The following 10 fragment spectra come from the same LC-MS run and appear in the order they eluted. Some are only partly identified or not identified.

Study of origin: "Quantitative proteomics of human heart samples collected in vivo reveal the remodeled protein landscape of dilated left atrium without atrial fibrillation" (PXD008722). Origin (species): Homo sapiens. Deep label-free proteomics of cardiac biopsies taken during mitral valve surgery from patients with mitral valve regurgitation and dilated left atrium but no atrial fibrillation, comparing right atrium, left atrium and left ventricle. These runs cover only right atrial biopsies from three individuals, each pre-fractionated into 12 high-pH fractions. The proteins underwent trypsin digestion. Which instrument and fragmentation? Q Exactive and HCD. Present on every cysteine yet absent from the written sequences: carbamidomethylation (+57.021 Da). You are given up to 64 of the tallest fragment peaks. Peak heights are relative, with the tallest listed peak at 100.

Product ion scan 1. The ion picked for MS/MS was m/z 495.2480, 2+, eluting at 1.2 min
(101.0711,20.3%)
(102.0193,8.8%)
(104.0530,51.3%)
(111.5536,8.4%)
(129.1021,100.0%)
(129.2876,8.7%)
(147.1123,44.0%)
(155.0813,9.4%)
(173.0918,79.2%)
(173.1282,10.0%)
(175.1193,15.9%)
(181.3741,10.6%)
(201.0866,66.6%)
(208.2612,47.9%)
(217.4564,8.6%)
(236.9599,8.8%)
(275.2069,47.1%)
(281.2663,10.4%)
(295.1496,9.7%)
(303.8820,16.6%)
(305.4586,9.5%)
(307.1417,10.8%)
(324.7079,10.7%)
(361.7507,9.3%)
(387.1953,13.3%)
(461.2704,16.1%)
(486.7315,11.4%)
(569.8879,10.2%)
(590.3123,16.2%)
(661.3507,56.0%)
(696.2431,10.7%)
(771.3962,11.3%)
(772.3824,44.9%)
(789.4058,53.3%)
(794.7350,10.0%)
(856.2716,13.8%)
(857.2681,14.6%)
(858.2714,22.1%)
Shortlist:
1) AEQAEADKK (98%)
Peak assignments: y1-H2O at 129.1021, a2 at 173.0918, b2 at 201.0866, y6 at 661.3507, y7 at 789.4058, y2 at 275.2069, y7-NH3 at 772.3824, y1 at 147.1123, immonium Q at 101.0711, y5 at 590.3123, y4 at 461.2704, precursor-NH3++ at 486.7315, y7-H2O at 771.3962

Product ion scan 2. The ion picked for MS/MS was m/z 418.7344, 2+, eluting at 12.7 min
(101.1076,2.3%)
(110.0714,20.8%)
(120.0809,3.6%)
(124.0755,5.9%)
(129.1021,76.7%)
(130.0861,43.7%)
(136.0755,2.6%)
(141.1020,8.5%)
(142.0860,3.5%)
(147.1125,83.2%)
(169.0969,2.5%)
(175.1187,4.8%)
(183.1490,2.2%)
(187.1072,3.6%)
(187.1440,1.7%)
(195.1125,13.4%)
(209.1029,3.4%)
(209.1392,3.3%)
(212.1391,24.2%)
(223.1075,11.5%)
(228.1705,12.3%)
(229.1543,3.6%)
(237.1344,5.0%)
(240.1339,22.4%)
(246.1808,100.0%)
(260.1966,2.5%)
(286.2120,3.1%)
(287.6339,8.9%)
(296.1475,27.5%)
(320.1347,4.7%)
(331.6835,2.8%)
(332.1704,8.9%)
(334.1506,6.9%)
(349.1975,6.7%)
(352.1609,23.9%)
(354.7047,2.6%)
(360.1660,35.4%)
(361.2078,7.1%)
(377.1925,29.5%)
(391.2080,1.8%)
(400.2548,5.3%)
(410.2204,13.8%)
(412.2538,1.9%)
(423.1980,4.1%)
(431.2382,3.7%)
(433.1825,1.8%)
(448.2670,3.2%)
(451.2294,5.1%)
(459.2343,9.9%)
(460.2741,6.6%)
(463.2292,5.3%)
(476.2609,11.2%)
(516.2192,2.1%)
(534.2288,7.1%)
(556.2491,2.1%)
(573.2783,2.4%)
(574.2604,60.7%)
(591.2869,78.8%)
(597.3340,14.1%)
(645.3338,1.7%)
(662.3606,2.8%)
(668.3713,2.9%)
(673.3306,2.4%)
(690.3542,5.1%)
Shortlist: no peptide assigned

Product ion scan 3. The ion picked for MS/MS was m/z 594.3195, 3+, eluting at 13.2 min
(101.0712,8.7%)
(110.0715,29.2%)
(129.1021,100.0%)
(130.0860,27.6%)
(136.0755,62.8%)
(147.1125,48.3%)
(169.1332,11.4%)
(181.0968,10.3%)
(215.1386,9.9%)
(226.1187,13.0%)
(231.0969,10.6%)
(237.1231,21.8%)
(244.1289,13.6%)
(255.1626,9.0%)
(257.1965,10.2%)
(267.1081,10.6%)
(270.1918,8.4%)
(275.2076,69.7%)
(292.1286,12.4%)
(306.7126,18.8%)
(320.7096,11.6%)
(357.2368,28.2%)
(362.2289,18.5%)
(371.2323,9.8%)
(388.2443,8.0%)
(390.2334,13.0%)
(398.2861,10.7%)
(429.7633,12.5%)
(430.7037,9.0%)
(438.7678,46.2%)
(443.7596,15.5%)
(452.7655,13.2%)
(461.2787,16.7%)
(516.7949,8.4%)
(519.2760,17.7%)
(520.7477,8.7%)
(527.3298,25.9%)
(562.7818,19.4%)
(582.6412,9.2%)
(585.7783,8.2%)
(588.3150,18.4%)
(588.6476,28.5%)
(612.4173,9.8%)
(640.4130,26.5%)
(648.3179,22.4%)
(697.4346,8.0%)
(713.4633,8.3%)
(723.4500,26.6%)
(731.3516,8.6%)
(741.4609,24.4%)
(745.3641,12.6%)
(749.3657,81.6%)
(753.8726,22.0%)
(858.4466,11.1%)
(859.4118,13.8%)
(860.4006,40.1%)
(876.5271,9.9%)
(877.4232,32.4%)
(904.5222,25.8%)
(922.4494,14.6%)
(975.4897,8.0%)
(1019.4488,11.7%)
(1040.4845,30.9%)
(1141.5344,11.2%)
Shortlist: unassigned

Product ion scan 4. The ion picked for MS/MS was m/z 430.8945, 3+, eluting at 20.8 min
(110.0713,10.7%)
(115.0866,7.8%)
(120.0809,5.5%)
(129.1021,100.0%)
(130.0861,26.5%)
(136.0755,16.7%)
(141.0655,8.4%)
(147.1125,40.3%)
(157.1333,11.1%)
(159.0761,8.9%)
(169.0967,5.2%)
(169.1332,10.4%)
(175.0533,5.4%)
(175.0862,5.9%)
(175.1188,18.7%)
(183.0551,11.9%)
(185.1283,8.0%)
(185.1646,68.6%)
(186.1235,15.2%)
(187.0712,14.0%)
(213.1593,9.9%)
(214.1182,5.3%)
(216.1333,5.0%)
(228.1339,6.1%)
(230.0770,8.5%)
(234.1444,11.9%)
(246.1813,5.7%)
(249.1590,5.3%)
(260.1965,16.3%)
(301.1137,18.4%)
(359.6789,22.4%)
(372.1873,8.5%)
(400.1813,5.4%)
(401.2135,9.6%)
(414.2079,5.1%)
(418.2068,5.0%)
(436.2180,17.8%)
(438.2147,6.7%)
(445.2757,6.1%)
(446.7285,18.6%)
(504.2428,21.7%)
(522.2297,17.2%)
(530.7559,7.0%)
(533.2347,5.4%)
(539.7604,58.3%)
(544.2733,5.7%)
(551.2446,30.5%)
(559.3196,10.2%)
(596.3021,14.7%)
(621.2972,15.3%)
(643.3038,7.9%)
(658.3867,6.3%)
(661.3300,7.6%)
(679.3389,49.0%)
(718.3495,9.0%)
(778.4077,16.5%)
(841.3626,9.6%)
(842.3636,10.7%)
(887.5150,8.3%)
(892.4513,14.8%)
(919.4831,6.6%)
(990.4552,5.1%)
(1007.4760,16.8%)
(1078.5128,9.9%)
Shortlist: unassigned

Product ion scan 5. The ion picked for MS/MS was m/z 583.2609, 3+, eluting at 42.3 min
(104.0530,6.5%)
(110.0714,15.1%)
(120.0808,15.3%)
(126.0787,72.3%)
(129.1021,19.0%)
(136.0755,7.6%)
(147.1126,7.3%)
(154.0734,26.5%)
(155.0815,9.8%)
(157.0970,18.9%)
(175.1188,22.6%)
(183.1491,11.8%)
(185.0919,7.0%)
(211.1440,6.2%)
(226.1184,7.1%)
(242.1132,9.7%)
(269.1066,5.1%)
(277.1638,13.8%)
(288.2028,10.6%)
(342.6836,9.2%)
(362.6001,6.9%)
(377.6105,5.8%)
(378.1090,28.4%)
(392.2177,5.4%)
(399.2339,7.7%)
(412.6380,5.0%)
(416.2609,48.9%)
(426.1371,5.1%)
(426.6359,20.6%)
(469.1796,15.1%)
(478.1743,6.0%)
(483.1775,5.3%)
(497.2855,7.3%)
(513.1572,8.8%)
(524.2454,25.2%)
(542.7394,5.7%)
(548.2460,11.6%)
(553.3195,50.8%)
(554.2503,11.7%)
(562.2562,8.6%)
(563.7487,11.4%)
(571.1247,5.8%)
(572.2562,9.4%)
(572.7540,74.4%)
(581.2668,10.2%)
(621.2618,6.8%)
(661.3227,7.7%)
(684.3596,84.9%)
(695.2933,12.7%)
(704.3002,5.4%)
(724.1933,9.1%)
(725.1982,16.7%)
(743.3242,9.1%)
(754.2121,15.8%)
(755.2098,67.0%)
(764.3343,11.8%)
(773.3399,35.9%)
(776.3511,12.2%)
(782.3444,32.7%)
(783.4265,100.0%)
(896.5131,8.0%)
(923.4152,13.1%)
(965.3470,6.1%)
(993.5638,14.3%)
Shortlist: not identified

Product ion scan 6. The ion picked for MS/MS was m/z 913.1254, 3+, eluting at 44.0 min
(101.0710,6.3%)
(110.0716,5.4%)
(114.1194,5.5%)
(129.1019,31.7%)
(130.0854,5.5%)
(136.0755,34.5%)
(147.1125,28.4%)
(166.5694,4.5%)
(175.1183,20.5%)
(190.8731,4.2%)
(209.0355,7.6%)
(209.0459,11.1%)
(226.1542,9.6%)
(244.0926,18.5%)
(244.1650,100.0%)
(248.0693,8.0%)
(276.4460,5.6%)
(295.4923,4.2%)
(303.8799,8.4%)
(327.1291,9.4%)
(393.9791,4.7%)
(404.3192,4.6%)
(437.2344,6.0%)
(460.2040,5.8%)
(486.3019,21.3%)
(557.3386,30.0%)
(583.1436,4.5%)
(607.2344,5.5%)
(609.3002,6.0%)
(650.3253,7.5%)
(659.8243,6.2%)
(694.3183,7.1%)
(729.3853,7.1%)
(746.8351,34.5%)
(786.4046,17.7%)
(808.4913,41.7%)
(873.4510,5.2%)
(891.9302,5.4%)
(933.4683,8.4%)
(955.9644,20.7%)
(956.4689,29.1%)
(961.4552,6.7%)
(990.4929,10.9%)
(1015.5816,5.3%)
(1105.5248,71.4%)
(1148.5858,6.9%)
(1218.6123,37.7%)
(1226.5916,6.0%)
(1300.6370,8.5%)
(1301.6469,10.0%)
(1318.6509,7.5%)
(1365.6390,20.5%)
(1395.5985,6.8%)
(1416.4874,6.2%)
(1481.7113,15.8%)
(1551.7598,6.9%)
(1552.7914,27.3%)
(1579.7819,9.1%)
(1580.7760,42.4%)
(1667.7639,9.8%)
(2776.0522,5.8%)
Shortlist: unknown

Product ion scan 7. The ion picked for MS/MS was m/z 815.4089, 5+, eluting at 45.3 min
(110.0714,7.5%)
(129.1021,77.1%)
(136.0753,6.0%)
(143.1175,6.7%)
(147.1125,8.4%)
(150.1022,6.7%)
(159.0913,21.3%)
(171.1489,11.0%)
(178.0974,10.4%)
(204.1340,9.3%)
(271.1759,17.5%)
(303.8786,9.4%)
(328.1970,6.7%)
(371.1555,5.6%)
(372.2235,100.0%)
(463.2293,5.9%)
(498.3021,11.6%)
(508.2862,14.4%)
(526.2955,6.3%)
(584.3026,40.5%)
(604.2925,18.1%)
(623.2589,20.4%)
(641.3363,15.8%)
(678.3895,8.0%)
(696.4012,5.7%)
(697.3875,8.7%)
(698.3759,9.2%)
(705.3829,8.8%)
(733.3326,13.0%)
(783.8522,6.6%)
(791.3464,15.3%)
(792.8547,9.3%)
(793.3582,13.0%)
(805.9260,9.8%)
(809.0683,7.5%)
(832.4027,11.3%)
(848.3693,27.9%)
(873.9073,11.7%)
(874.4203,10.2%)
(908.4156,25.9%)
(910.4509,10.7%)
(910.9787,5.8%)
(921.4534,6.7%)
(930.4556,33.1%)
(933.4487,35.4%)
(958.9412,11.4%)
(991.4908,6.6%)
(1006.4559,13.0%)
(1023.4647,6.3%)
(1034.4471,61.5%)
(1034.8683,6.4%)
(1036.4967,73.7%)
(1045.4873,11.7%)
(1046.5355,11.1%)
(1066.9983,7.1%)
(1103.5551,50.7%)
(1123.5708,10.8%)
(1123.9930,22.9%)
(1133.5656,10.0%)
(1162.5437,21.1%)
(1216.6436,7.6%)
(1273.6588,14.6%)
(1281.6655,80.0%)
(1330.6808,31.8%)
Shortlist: unknown

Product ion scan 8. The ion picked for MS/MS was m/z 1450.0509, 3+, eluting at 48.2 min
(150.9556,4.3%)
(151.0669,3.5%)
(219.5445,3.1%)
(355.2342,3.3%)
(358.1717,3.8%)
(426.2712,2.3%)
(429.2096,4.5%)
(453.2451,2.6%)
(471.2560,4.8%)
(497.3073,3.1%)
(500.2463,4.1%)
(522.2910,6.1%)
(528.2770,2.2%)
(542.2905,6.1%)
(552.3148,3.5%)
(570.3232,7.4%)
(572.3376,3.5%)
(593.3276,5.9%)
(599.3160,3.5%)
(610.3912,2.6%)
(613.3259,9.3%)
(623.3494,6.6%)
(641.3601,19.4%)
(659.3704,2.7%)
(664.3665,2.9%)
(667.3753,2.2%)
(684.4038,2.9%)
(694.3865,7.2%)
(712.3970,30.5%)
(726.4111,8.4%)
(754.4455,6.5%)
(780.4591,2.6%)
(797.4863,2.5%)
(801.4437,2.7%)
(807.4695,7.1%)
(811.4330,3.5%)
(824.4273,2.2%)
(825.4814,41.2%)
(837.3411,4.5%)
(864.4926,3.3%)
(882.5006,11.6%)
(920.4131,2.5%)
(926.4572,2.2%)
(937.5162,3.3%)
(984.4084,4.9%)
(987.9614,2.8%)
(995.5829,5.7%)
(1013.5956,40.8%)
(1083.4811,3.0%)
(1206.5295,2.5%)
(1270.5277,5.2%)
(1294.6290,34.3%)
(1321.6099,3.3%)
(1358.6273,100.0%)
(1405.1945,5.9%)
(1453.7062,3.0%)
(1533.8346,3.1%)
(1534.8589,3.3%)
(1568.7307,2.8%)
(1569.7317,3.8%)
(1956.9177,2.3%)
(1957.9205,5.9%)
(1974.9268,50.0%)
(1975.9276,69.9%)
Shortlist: no peptide assigned

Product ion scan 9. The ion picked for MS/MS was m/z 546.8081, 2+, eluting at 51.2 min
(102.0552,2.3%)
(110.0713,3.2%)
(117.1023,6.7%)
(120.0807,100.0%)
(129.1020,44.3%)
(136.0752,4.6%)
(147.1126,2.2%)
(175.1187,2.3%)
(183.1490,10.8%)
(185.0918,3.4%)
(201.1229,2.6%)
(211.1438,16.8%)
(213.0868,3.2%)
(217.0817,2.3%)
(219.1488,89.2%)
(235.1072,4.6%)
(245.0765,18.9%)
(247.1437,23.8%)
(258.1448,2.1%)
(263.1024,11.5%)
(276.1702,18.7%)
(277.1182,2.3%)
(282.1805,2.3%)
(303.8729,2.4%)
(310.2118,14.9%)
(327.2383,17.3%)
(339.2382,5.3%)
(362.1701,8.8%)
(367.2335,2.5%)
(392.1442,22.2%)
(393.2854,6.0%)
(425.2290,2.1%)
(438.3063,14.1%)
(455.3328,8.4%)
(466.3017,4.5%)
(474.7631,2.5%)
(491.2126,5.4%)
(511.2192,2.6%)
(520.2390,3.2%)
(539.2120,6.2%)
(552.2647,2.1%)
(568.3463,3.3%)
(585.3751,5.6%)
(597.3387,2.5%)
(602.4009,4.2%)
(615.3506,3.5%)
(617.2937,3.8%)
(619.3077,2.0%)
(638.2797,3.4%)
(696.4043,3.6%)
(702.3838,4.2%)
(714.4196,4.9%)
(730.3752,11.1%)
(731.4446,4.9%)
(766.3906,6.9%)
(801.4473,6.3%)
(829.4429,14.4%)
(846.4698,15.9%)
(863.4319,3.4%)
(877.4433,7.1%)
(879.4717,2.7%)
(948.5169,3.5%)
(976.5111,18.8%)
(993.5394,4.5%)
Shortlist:
1) VFDMIRRR (60%)
2) none of these (40%)
Peak assignments: immonium F at 120.0807, a2 at 219.1488, b2 at 247.1437, y7-NH3 at 976.5111, y6 at 846.4698, y6-NH3 at 829.4429, internal FD at 263.1024, b3 at 362.1701, y5 at 731.4446, y5-NH3 at 714.4196, internal FD-CO at 235.1072, y7 at 993.5394, y1 at 175.1187

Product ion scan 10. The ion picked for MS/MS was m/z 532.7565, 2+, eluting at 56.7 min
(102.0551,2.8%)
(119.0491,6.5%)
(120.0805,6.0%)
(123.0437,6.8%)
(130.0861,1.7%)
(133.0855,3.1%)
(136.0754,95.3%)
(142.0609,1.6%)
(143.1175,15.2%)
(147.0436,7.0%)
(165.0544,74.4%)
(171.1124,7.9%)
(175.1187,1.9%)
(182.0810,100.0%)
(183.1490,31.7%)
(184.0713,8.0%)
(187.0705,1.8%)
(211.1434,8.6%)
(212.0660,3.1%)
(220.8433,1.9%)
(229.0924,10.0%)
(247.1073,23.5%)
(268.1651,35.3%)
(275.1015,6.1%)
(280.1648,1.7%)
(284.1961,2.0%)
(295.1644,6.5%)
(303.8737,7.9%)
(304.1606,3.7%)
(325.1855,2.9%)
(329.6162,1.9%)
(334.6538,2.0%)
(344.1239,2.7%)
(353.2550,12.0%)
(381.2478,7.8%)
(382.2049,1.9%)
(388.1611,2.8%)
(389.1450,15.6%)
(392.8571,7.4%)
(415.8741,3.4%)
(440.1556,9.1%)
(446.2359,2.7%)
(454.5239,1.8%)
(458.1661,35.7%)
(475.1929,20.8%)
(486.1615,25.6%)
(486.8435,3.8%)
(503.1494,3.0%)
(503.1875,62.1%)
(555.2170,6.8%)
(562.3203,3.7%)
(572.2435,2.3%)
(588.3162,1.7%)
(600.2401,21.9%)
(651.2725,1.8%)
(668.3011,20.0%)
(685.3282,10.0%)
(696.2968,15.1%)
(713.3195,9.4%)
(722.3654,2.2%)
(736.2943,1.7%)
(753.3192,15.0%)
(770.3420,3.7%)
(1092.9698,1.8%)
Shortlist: no peptide assigned